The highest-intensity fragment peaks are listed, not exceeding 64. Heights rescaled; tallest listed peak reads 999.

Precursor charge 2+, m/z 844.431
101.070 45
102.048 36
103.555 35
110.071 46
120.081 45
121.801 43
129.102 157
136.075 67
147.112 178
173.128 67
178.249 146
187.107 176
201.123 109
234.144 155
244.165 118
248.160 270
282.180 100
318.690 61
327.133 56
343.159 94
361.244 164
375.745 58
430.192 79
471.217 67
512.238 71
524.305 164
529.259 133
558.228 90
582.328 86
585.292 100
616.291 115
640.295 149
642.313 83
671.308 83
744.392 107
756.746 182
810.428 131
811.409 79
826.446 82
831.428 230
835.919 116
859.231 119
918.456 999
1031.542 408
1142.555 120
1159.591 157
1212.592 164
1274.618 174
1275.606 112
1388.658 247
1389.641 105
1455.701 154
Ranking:
#1 VSLNDQISSGYYITK - firm, 99%
Modified residues: none | Formula: C75H118N18O26 | Matched intensity: 66% | Cleavages seen: 12 of 14 | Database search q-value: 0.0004 | Measured neutral mass: 1686.847 Da | Residues whose order the peaks leave open: V1-S2, G10-Y11
Peak annotations: 918.456 y8, 1031.542 y9, 248.160 y2, 1388.658 y12, 831.428 y7, 147.112 y1, 187.107 b2, 1274.618 y11, 524.305 y4, 361.244 y3, 129.102 y1-H2O, 1159.591 y10, 640.295 b6-NH3, 529.259 b5, 1142.555 y10-NH3, 835.919 precursor-NH3++, 201.123 int(SL), 744.392 y6, 282.180 b3-H2O, 343.159 int(LND), 430.192 int(SLND), 512.238 b5-NH3, 136.075 imm Y, 173.128 int(SL-CO), 471.217 int(LNDQ), 327.133 int(YY), 101.070 imm Q

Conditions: The sample: organism: Saccharomyces cerevisiae. Digestion of the proteins employed trypsin. Fragmentation technique: HCD.